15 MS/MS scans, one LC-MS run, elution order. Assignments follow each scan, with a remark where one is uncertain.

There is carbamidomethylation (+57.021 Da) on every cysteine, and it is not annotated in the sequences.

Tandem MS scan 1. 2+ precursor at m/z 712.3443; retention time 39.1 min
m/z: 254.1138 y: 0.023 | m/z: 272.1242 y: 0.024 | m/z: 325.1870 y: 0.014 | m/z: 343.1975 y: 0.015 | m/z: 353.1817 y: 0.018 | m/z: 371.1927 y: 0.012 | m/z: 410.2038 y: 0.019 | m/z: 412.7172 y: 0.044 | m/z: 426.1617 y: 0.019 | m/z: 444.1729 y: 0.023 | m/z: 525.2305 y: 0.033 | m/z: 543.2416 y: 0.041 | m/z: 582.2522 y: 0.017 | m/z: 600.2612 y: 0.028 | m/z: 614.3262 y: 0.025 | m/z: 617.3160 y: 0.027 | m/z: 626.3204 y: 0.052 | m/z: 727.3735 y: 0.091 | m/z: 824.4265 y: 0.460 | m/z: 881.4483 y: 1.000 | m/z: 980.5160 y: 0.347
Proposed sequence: GDP(ox)GTVGPP(ox)GPVGER
Probability correct: 40%
Measured neutral mass: 1422.674 Da
Peak identities:
* 254.1138 = internal-P(ox)GT-18
* 272.1242 = internal-P(ox)GT
* 371.1927 = internal-P(ox)GTV
* 412.7172 = y8^2
* 426.1617 = b5-18
* 444.1729 = b5
* 525.2305 = b6-18
* 543.2416 = b6
* 582.2522 = b7-18
* 600.2612 = b7
* 614.3262 = y6
* 617.3160 = y13-18^2
* 626.3204 = y13^2
* 727.3735 = y7
* 824.4265 = y8
* 881.4483 = y9
* 980.5160 = y10

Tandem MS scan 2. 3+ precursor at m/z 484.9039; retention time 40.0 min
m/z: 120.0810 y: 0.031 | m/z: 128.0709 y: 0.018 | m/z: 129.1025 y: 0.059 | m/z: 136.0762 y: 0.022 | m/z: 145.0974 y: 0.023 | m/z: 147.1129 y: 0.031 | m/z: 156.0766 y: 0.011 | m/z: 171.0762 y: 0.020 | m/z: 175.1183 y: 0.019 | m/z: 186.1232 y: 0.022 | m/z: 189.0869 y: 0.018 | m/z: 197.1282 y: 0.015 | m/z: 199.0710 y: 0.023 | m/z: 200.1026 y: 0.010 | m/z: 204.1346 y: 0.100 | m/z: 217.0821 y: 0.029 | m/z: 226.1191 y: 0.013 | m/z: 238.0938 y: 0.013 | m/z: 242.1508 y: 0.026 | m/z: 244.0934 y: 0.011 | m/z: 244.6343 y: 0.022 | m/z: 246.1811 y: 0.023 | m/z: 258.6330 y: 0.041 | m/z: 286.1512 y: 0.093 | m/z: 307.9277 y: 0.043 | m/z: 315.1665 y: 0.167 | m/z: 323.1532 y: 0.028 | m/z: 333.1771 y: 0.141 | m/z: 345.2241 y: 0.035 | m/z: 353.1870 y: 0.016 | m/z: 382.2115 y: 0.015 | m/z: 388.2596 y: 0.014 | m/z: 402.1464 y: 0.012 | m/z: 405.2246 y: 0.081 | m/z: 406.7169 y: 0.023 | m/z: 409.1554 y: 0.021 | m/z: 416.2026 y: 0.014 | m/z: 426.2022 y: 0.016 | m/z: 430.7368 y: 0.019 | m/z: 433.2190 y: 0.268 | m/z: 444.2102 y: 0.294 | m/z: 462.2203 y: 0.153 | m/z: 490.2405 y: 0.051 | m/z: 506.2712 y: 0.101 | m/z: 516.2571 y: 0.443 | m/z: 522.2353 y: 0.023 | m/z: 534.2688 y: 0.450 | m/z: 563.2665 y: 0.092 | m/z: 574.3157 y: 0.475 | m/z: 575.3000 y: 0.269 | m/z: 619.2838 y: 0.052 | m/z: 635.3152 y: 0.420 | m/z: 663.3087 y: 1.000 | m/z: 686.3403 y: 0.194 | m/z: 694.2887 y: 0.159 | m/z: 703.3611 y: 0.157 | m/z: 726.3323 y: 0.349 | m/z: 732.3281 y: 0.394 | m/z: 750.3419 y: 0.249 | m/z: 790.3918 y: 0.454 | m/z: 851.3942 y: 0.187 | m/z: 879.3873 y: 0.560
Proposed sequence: REFTESQLQ(deam)EGK
Probability correct: 75%
Competing matches: REFTESQ(deam)LQEGK (25%)
Protein: Transgelin (TAGLN, Q01995)
Residues: 161-172
Measured neutral mass: 1451.690 Da
Peak identities for the leading candidate:
* 120.0810 = F immonium
* 129.1025 = y1-18
* 147.1129 = y1
* 186.1232 = y2-18
* 189.0869 = internal-ES-28
* 199.0710 = internal-ES-18
* 204.1346 = y2
* 217.0821 = internal-ES
* 242.1508 = internal-QL
* 258.6330 = b4-18^2
* 286.1512 = b2
* 315.1665 = y3-18
* 323.1532 = b5-18^2
* 333.1771 = y3
* 405.2246 = a3
* 433.2190 = b3
* 444.2102 = y4-18
* 462.2203 = y4
* 506.2712 = a4
* 516.2571 = b4-18
* 534.2688 = b4
* 575.3000 = y5
* 635.3152 = a5
* 663.3087 = b5
* 686.3403 = y6-17
* 703.3611 = y6
* 732.3281 = b6-18
* 750.3419 = b6
* 790.3918 = y7

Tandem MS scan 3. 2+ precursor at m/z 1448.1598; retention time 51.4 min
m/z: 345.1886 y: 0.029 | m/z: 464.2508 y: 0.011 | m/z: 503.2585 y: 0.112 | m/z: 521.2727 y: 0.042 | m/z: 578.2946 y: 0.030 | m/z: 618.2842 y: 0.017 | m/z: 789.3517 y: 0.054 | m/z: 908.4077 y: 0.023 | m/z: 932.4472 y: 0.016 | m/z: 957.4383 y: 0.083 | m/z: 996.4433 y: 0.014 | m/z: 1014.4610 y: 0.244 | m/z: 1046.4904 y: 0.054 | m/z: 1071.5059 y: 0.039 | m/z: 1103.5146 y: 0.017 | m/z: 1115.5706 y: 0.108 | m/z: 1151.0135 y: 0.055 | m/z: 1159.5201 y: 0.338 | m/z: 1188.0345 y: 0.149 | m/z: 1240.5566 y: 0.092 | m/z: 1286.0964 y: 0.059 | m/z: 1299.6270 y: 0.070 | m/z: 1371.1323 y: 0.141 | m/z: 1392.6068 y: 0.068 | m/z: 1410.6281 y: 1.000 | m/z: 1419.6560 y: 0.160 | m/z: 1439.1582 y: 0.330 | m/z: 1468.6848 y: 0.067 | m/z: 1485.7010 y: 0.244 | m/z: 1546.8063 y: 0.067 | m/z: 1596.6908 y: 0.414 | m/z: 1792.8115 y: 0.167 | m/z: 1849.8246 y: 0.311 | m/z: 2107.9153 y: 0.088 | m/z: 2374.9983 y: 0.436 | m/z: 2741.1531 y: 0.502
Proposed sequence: GPP(ox)GPVGPP(ox)GSNGPVGEP(ox)GPEGPAGNDGTP(ox)GR
Probability correct: 70%
Measured neutral mass: 2894.305 Da
Peak identities:
* 345.1886 = y3
* 464.2508 = internal-PP(ox)GPV
* 503.2585 = y5
* 521.2727 = b6
* 578.2946 = b7
* 618.2842 = y6
* 789.3517 = y8
* 932.4472 = b11
* 957.4383 = y10
* 996.4433 = y11-18
* 1014.4610 = y11
* 1046.4904 = b12
* 1103.5146 = b13
* 1151.0135 = y25-17^2
* 1159.5201 = y25^2
* 1188.0345 = y26^2
* 1240.5566 = y13
* 1286.0964 = y28^2
* 1299.6270 = b15
* 1371.1323 = y30^2
* 1392.6068 = y15-18
* 1410.6281 = y15
* 1419.6560 = y31^2
* 1439.1582 = p-18^2
* 1468.6848 = b17-17
* 1485.7010 = b17
* 1596.6908 = y17
* 1792.8115 = y19
* 1849.8246 = y20
* 2107.9153 = y23

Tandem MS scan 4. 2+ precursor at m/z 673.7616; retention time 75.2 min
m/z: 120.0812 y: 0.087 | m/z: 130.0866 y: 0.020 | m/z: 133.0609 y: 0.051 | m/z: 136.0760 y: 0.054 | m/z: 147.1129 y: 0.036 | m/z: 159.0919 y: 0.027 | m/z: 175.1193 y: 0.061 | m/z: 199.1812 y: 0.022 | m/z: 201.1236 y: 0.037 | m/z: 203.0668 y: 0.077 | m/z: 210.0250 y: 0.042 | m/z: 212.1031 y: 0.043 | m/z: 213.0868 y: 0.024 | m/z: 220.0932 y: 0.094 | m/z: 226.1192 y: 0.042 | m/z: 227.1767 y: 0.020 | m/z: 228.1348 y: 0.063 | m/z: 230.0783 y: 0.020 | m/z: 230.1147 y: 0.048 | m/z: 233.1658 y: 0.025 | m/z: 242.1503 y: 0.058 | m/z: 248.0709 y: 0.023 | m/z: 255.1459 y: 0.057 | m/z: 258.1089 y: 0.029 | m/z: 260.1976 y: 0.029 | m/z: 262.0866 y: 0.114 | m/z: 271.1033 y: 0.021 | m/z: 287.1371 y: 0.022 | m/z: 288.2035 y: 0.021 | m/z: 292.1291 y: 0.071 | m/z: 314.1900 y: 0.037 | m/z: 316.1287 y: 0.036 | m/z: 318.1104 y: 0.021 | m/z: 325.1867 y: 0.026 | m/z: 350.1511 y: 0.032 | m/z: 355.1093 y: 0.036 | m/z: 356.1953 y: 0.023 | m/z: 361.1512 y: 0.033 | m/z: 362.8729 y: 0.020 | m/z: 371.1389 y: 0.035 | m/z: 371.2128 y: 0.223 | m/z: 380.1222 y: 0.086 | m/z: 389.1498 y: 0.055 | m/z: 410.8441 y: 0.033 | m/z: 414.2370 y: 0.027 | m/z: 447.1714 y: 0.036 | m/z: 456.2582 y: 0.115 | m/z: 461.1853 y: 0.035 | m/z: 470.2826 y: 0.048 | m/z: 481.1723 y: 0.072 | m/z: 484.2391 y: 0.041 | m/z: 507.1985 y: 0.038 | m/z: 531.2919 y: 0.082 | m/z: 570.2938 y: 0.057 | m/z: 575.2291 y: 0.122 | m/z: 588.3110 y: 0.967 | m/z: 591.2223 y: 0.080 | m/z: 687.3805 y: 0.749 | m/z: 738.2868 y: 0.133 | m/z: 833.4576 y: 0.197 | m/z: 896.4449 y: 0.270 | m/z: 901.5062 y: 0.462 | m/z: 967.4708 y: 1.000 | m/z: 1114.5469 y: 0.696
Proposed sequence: AGMEWYQTCSN
Probability correct: 90%
Modified residues: only the fixed ones
Molecular formula: C56H79N15O20S2
Error: +1.4 ppm
Intensity explained: 12%
Protein: Dermatopontin (DPT, Q07507)
Residues: 98-108
Measured neutral mass: 1345.509 Da
Peak identities:
* 133.0609 = y1
* 136.0760 = Y immonium
* 159.0919 = W immonium
* 203.0668 = y2-17
* 220.0932 = y2
* 371.1389 = b4-18
* 380.1222 = y3
* 389.1498 = b4
* 481.1723 = y4
* 575.2291 = b5
* 591.2223 = y5-18
* 738.2868 = b6

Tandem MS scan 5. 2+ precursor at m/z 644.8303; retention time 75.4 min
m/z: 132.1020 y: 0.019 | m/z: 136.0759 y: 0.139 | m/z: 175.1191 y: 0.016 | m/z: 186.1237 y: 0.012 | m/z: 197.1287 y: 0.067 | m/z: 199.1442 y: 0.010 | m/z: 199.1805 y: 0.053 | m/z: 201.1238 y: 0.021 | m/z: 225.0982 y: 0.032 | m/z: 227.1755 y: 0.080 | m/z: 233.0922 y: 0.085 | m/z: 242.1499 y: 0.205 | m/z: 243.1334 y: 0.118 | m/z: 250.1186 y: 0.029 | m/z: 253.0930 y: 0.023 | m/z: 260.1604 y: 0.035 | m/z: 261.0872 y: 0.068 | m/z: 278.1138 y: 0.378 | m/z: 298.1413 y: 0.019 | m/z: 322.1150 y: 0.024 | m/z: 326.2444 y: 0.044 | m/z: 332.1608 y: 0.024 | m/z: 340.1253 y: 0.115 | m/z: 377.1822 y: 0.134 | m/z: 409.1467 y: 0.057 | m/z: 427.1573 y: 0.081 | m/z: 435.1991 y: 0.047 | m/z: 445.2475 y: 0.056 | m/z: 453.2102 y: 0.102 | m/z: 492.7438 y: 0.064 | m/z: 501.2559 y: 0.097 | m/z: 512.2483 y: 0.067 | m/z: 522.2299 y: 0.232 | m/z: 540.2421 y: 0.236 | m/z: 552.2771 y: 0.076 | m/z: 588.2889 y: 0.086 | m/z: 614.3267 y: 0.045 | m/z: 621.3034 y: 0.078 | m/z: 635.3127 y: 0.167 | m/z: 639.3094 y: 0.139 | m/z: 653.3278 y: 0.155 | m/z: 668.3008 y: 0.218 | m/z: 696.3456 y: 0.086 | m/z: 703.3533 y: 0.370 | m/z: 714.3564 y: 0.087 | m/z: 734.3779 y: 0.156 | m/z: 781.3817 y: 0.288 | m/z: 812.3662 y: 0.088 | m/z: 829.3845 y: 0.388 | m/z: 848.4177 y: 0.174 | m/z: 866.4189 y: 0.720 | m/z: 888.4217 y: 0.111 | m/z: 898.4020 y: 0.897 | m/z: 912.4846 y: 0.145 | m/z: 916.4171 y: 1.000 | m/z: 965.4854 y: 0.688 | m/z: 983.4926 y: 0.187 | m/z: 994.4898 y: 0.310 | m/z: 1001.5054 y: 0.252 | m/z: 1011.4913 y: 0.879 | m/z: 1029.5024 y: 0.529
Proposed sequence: YNVISHDSIQI
Probability correct: 99%
Modified residues: none
Molecular formula: C57H89N15O19
Error: +0.1 ppm
Intensity explained: 56%
Protein: Collagen alpha-1(XIV) chain (COL14A1, Q05707)
Residues: 38-48
Measured neutral mass: 1287.646 Da
Peak identities:
* 132.1020 = y1
* 136.0759 = Y immonium
* 201.1238 = internal-IS
* 225.0982 = internal-SH
* 242.1499 = y2-18
* 243.1334 = y2-17
* 250.1186 = a2
* 253.0930 = internal-HD
* 260.1604 = y2
* 261.0872 = b2-17
* 278.1138 = b2
* 322.1150 = internal-SHD-18
* 340.1253 = internal-SHD
* 377.1822 = b3
* 427.1573 = internal-SHDS
* 453.2102 = internal-ISHD
* 696.3456 = b6-18
* 714.3564 = b6
* 781.3817 = y7-18
* 829.3845 = b7
* 888.4217 = a8
* 898.4020 = b8-18
* 912.4846 = y8
* 916.4171 = b8
* 1001.5054 = a9
* 1011.4913 = b9-18
* 1029.5024 = b9

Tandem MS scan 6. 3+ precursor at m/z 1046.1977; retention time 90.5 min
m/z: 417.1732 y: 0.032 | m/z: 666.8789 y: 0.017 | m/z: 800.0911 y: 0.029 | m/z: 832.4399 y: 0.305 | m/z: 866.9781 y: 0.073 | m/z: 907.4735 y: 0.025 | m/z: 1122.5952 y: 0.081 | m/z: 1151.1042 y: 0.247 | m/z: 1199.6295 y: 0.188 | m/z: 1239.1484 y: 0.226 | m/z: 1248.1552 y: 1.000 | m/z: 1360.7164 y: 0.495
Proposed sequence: (carb)-SAQSPGAPPGPGLEDEVATPAAPRPGFPAVPR
Probability correct: 35%
Measured neutral mass: 3135.571 Da
Peak identities:
* 417.1732 = b4
* 666.8789 = y13^2
* 866.9781 = y17^2
* 1122.5952 = y22^2
* 1151.1042 = y23^2
* 1199.6295 = y24^2
* 1239.1484 = y25-18^2
* 1248.1552 = y25^2
* 1360.7164 = y28^2

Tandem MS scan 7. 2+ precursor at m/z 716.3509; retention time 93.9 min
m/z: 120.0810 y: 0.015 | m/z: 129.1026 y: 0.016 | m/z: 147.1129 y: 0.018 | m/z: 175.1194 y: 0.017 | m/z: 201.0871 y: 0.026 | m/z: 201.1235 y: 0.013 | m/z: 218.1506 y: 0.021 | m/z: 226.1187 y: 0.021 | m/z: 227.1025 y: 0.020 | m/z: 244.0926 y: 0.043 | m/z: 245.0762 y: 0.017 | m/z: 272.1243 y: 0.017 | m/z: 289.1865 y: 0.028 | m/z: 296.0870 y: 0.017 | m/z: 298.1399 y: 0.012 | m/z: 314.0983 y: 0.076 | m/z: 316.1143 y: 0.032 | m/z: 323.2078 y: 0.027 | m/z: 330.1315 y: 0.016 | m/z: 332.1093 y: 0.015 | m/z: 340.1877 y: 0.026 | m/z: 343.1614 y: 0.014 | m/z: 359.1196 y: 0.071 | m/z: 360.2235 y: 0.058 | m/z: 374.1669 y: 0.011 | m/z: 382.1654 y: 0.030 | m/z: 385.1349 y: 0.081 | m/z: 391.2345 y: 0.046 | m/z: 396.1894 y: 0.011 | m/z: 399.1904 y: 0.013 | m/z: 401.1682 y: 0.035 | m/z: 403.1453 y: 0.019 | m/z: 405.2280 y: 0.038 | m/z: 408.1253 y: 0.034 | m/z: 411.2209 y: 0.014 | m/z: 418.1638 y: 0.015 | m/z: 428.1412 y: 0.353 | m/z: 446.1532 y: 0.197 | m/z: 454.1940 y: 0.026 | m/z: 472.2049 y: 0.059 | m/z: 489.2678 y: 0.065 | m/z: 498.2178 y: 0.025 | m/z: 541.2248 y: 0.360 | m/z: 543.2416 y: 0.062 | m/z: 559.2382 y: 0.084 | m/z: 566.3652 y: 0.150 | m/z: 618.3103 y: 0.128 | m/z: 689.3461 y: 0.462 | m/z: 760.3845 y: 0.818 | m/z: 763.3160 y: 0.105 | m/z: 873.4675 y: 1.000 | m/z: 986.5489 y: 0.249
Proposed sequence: (carb)-AEDSLLAAEEAAAK
Probability correct: 90%
Modified residues: carbamylation on the N-terminus
Molecular formula: C59H98N16O25
Error: -1.2 ppm
Intensity explained: 82%
Protein: Isoform 6 of Tropomyosin alpha-1 chain (TPM1, P09493-6)
Residues: 67-80
Measured neutral mass: 1430.687 Da
Peak identities:
* 129.1026 = y1-18
* 147.1129 = y1
* 201.0871 = internal-AE
* 201.1235 = y2-17
* 218.1506 = y2
* 244.0926 = b2
* 245.0762 = internal-ED
* 272.1243 = internal-AAE
* 289.1865 = y3
* 314.0983 = internal-EDS-18
* 330.1315 = internal-AEE
* 332.1093 = internal-EDS
* 343.1614 = internal-EAAA
* 359.1196 = b3
* 360.2235 = y4
* 401.1682 = internal-AAEE
* 428.1412 = b4-18
* 446.1532 = b4
* 489.2678 = y5
* 541.2248 = b5-18
* 559.2382 = b5
* 618.3103 = y6
* 689.3461 = y7
* 760.3845 = y8
* 873.4675 = y9
* 986.5489 = y10

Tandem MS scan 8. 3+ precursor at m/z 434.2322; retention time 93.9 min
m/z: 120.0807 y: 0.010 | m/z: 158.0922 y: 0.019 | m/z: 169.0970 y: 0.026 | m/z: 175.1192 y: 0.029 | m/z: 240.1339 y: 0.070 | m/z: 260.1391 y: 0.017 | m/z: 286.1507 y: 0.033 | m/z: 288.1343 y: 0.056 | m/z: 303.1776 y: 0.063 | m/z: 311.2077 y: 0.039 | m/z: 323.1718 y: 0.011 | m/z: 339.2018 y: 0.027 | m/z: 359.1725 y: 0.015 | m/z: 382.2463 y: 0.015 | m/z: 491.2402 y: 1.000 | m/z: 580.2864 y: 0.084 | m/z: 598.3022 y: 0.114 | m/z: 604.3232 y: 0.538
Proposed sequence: TWAPAAVLGMAGR
Probability correct: 99%
Modified residues: none
Molecular formula: C58H93N17O15S
Error: -0.8 ppm
Intensity explained: 97%
Protein: Perilipin-1 (PLIN1, O60240)
Residues: 351-363
Measured neutral mass: 1299.675 Da
Peak identities:
* 158.0922 = y1-17
* 169.0970 = internal-AP
* 175.1192 = y1
* 240.1339 = internal-APA
* 260.1391 = a2
* 286.1507 = y3-17
* 288.1343 = b2
* 303.1776 = y3
* 339.2018 = internal-PAAV
* 359.1725 = b3
* 491.2402 = y5
* 580.2864 = b6-18
* 598.3022 = b6
* 604.3232 = y6

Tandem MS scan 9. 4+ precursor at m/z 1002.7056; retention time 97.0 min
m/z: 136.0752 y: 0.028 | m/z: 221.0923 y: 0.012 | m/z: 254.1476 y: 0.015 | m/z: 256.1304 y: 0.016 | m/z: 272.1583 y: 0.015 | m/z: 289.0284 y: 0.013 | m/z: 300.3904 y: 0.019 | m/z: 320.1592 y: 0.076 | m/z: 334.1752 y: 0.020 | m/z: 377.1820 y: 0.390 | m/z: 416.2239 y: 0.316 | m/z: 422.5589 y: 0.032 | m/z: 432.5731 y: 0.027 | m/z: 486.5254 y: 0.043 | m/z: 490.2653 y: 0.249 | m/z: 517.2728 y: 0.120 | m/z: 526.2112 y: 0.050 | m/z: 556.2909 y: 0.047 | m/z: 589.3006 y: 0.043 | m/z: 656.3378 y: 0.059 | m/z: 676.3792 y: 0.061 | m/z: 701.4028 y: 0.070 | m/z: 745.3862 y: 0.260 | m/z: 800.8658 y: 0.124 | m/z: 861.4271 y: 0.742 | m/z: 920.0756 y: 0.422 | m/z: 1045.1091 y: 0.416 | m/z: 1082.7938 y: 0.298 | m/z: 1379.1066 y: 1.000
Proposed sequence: (carb)-LYGITTALSQCPQGHNYCSVNNGGCTHLCLATPGSR
Probability correct: 40%
Measured neutral mass: 4006.793 Da
Peak identities:
* 136.0752 = Y immonium
* 221.0923 = internal-YG
* 254.1476 = internal-GIT-18
* 256.1304 = internal-TPG
* 272.1583 = internal-GIT
* 320.1592 = b2
* 334.1752 = internal-YGI
* 377.1820 = b3
* 416.2239 = y4
* 490.2653 = b4
* 517.2728 = y5
* 556.2909 = y10^2
* 701.4028 = y7
* 745.3862 = b7-18
* 800.8658 = y15^2
* 861.4271 = y8
* 1379.1066 = y25^2

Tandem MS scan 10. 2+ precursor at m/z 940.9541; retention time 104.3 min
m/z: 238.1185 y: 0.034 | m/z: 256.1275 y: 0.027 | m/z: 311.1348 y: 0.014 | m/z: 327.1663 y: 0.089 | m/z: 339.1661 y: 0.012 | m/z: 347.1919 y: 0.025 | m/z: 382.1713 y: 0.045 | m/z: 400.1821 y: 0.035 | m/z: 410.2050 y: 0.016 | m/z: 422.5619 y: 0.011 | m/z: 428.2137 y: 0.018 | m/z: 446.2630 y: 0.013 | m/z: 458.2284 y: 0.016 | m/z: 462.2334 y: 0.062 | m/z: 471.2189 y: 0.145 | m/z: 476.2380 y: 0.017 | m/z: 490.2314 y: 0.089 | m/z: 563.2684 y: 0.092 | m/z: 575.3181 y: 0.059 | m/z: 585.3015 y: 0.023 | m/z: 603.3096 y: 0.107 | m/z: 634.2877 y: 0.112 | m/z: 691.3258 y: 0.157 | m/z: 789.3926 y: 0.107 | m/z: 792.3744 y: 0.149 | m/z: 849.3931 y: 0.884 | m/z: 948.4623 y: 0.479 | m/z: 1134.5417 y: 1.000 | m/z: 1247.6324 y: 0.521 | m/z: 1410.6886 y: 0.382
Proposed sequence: (carb)-TPSAAYLWVGTGASEAEK
Probability correct: 80%
Measured neutral mass: 1879.894 Da
Peak identities:
* 238.1185 = internal-PSA-18
* 256.1275 = internal-PSA
* 311.1348 = b3-18
* 327.1663 = internal-PSAA
* 347.1919 = y3
* 382.1713 = b4-18
* 400.1821 = b4
* 458.2284 = y4-18
* 471.2189 = b5
* 476.2380 = y4
* 490.2314 = internal-PSAAY
* 563.2684 = y5
* 603.3096 = internal-PSAAYL
* 634.2877 = b6
* 691.3258 = y7
* 792.3744 = y8
* 849.3931 = y9
* 948.4623 = y10
* 1134.5417 = y11
* 1247.6324 = y12
* 1410.6886 = y13

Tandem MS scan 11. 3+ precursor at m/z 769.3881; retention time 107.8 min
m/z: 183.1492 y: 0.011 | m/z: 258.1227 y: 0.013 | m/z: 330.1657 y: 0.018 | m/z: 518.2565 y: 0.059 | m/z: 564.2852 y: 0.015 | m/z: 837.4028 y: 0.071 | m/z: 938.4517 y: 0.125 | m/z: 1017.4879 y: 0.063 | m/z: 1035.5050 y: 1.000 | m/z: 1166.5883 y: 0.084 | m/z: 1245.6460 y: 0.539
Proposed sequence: ITN(deam)ISAVEMTPLPTCLQFNR
Probability correct: 90%
Modified residues: deamidation on N3
Molecular formula: C100H164N26O32S2
Error: -0.9 ppm
Intensity explained: 95%
Protein: Plexin domain-containing protein 2 (PLXDC2, Q6UX71)
Residues: 314-333
Measured neutral mass: 2305.142 Da
Peak identities:
* 330.1657 = b3
* 518.2565 = y8^2
* 564.2852 = y4
* 837.4028 = y6
* 938.4517 = y7
* 1017.4879 = y8-18
* 1035.5050 = y8
* 1245.6460 = y10

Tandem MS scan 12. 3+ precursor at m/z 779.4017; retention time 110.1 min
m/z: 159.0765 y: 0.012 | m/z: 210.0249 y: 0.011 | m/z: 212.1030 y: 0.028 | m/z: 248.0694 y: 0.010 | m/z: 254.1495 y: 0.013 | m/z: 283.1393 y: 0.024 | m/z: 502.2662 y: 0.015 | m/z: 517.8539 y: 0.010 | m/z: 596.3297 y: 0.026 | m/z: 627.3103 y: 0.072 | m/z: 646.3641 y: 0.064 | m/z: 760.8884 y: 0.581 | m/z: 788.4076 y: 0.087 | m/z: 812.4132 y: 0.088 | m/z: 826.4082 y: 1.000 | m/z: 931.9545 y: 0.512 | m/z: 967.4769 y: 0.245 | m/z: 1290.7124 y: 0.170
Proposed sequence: KVADALTNAVAHVDDMPNALSAL
Probability correct: 90%
Modified residues: none
Molecular formula: C100H166N28O34S
Error: -0.4 ppm
Intensity explained: 88%
Protein: Hemoglobin subunit alpha (HBA1, P69905)
Residues: 62-84
Measured neutral mass: 2335.183 Da
Peak identities:
* 159.0765 = internal-SA
* 212.1030 = internal-PN
* 283.1393 = internal-PNA
* 596.3297 = b12^2
* 760.8884 = b15^2
* 826.4082 = b16^2
* 931.9545 = b18^2
* 967.4769 = b19^2
* 1290.7124 = b13

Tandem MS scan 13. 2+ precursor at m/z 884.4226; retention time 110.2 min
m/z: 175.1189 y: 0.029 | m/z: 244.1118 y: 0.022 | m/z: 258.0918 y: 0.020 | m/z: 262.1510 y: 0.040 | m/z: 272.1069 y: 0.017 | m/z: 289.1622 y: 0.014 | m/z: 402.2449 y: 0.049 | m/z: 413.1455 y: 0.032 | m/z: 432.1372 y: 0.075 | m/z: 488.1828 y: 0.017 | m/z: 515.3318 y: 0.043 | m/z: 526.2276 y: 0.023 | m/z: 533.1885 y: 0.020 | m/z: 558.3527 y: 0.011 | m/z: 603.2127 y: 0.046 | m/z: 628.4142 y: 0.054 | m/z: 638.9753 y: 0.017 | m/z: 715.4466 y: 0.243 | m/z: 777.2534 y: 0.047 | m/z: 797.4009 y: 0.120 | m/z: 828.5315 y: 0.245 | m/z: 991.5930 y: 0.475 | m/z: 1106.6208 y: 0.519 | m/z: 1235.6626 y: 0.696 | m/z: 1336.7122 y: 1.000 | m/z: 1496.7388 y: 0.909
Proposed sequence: (carb)-MPCTEDYLSLILNR
Probability correct: 90%
Modified residues: carbamylation on the N-terminus
Molecular formula: C75H122N20O25S2
Error: -1.4 ppm
Intensity explained: 97%
Protein: Albumin (ALB, P02769)
Residues: 469-482
Measured neutral mass: 1766.831 Da
Peak identities:
* 175.1189 = y1
* 244.1118 = a2
* 258.0918 = internal-PC
* 272.1069 = b2
* 289.1622 = y2
* 402.2449 = y3
* 432.1372 = b3
* 488.1828 = internal-PCTE
* 515.3318 = y4
* 533.1885 = b4
* 603.2127 = internal-PCTED
* 628.4142 = y5
* 715.4466 = y6
* 777.2534 = b6
* 797.4009 = y13^2
* 828.5315 = y7
* 991.5930 = y8
* 1106.6208 = y9
* 1235.6626 = y10
* 1336.7122 = y11
* 1496.7388 = y12

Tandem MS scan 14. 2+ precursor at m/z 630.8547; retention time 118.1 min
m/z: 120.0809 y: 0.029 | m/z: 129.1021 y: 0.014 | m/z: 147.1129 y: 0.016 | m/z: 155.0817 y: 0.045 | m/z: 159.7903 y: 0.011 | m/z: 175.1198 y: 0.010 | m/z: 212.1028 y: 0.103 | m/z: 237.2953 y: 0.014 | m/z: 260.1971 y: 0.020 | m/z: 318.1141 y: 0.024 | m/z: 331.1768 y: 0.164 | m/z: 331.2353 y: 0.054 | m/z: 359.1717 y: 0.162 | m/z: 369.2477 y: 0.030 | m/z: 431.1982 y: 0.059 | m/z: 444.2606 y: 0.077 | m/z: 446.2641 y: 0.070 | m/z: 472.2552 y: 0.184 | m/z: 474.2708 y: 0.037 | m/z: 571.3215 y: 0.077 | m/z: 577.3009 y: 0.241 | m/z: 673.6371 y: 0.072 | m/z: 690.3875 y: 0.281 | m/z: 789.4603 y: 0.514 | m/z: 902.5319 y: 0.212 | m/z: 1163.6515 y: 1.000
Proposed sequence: PGGFLVIMDALK
Probability correct: 99%
Modified residues: none
Molecular formula: C59H97N13O15S
Error: +0.1 ppm
Intensity explained: 95%
Protein: Nicotinamide N-methyltransferase (NNMT, P40261)
Residues: 189-200
Measured neutral mass: 1259.695 Da
Peak identities:
* 120.0809 = F immonium
* 129.1021 = y1-18
* 147.1129 = y1
* 155.0817 = b2
* 212.1028 = b3
* 260.1971 = y2
* 318.1141 = internal-MDA
* 331.1768 = a4
* 331.2353 = y3
* 359.1717 = b4
* 431.1982 = internal-IMDA
* 444.2606 = a5
* 446.2641 = y4
* 472.2552 = b5
* 571.3215 = b6
* 577.3009 = y5
* 690.3875 = y6
* 789.4603 = y7
* 902.5319 = y8
* 1163.6515 = y11

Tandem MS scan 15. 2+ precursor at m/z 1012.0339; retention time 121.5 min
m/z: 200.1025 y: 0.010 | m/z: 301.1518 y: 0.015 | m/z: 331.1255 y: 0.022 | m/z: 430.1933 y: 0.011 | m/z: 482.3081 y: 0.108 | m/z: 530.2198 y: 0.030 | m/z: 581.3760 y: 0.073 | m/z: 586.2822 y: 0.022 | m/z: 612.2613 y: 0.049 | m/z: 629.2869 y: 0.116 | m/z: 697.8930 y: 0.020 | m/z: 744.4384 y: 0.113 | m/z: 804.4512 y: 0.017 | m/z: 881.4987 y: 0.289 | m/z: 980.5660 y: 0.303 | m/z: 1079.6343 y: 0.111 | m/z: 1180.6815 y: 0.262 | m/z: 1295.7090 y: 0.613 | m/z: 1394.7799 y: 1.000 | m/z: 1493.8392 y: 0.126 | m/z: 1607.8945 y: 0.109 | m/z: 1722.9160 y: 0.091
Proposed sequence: (carb)-GVTDNVVDTVVHYVPLPR
Probability correct: 60%
Measured neutral mass: 2022.053 Da
Peak identities:
* 200.1025 = b2
* 301.1518 = b3
* 331.1255 = internal-TDN
* 430.1933 = internal-VTDN
* 482.3081 = y4
* 530.2198 = b5
* 581.3760 = y5
* 612.2613 = b6-17
* 629.2869 = b6
* 697.8930 = y12^2
* 744.4384 = y6
* 804.4512 = y14^2
* 881.4987 = y7
* 980.5660 = y8
* 1079.6343 = y9
* 1180.6815 = y10
* 1295.7090 = y11
* 1394.7799 = y12
* 1493.8392 = y13
* 1607.8945 = y14
* 1722.9160 = y15

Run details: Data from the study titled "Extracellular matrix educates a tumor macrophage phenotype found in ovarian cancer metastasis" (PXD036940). Origin (species): Homo sapiens. For digestion, trypsin was used. Instrument for these spectra: Q Exactive.